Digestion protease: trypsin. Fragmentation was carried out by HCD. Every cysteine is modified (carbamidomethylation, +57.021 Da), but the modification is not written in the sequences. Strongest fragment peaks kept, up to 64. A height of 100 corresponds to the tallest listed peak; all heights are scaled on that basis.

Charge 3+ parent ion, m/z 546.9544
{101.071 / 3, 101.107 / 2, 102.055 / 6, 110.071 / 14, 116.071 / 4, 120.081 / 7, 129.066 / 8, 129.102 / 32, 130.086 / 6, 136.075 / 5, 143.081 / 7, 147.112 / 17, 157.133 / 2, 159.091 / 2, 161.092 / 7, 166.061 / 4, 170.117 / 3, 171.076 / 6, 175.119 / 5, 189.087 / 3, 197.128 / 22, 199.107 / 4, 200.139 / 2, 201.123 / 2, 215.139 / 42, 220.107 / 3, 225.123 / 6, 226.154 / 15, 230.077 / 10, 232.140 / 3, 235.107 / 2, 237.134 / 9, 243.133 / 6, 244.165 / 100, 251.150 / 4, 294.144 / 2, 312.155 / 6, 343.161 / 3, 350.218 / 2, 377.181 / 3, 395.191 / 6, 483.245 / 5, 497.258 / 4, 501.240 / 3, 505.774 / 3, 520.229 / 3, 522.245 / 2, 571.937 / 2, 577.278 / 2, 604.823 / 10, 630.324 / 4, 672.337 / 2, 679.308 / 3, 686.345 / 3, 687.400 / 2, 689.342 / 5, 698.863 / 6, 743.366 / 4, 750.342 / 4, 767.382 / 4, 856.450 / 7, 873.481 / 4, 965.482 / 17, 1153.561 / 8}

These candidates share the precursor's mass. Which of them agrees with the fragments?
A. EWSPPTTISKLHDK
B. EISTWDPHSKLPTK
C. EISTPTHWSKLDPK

It's C: EISTPTHWSKLDPK.

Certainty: confident
Peaks accounted for:
101.107 imm. K
102.055 a1
110.071 imm. H
129.102 y1-H2O
130.086 y1-NH3
147.112 y1
159.091 imm. W
161.092 internal ST-CO
171.076 internal ST-H2O
189.087 internal ST
199.107 internal TP
201.123 internal IS
215.139 a2
225.123 b2-H2O
226.154 y2-H2O
243.133 b2
244.165 y2
312.155 b3-H2O
497.258 y8-NH3++
505.774 y8++
522.245 internal PTHW
604.823 y10++
687.400 y6
689.342 b12-H2O++
698.863 y12++
856.450 y7-NH3
873.481 y7